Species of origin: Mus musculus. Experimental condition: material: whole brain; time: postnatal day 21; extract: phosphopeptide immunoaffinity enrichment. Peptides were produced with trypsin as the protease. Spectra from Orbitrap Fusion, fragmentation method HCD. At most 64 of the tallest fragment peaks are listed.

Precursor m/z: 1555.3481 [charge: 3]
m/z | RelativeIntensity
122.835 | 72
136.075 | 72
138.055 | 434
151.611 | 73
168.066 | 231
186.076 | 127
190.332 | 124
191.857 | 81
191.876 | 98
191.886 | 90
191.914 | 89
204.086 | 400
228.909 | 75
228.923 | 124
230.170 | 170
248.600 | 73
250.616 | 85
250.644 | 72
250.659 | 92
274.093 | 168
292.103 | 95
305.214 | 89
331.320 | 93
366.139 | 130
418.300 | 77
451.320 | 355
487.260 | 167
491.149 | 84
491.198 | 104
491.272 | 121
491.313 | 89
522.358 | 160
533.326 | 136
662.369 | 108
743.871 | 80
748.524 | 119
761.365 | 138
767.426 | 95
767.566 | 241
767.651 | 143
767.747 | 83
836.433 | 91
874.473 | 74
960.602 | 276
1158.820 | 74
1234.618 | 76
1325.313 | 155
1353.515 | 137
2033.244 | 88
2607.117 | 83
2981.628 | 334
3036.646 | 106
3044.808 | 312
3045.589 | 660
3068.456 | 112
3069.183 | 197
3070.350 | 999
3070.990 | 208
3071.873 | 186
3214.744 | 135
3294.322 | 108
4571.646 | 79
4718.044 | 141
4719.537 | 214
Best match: (+304.21)-IDEPNTPYHNMIGDDEDAYSDS(+79.97)EGNEVMT(+79.97)PDILAK(+304.21) [doubtful] or (+304.21)-IDEPNTPYHNMIGDDEDAYS(+79.97)DSEGNEVMT(+79.97)PDILAK(+304.21) [doubtful] or (+304.21)-IDEPNT(+79.97)PYHNMIGDDEDAYSDSEGNEVMT(+79.97)PDILAK(+304.21) [doubtful] or (+304.21)-IDEPNTPYHNMIGDDEDAY(+79.97)SDSEGNEVMT(+79.97)PDILAK(+304.21) [doubtful]
Matched peaks (top candidate): 451.320 [y1+], 960.602 [y6+], 522.358 [y2+], 533.326 [b2+], 748.524 [y4+], 662.369 [b3+], 836.433 [y12++], 305.214 [cleaved tag], 418.300 [b1+], 1234.618 [b8+], 136.075 [Y immonium]